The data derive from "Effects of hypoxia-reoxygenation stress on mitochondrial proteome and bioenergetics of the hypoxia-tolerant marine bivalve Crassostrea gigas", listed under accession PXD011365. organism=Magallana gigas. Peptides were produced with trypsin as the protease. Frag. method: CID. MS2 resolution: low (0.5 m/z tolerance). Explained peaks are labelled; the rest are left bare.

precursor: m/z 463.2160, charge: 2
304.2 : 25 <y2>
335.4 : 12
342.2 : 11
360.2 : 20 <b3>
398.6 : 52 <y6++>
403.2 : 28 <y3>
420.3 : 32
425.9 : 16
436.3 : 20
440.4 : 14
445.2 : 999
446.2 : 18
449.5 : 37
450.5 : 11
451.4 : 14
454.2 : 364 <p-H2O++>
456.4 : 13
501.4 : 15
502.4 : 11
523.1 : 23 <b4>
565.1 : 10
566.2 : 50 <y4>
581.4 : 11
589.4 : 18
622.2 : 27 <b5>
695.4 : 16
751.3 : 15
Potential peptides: {"[Acetyl]-STEYVER": "99%"}
PTMs: acetylation on the N-terminus; Elemental formula: C39H60N10O16; Calculated monoisotopic mass: 924.4189 Da; Mass error: -1.5 ppm; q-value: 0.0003; Precursor neutral mass: 924.417 Da; Residues whose order the peaks leave open: T2-E3, E6-R7